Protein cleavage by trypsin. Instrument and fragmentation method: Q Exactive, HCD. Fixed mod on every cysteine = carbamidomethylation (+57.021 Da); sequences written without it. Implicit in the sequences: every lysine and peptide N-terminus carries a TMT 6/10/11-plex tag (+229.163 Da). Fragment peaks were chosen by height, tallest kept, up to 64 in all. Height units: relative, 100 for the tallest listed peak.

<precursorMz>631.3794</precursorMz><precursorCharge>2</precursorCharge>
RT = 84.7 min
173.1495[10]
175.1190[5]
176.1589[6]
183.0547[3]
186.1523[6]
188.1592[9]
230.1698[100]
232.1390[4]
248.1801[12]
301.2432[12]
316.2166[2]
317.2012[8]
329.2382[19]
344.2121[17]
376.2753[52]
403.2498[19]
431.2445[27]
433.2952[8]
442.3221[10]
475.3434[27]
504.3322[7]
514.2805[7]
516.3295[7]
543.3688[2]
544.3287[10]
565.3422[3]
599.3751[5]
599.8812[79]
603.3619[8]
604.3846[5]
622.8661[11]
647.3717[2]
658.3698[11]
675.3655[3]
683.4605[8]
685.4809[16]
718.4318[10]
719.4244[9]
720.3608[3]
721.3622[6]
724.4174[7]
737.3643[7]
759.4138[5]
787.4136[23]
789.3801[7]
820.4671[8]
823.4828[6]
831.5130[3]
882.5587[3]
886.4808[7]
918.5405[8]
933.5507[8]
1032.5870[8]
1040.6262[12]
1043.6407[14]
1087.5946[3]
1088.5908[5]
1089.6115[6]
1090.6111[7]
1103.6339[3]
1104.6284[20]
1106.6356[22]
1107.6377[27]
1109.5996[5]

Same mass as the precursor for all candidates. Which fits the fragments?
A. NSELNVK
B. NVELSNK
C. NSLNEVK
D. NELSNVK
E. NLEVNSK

Option C. Count the b and y ions that match: 8 for A, 4 for B, 12 for C, 6 for D and 4 for E.

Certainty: 0.99
Annotated peaks: {"cleaved tag": 230.17, "a1": 316.22, "b1": 344.21, "y1": 376.28, "a2": 403.25, "b2": 431.24, "y2": 475.34, "a3": 516.33, "b3": 544.33, "y3": 604.38, "prec-NH3 2+": 622.87, "b4": 658.37, "y4": 718.43, "a5": 759.41, "b5": 787.41, "y5": 831.51, "b6": 886.48, "y6": 918.54}
Further peaks fit a co-eluting peptide: VITSQAGK (2+), giving y2 433.30, b2 442.32, y3 504.33, b3 543.37, y5 719.42, y6 820.47, y7 933.55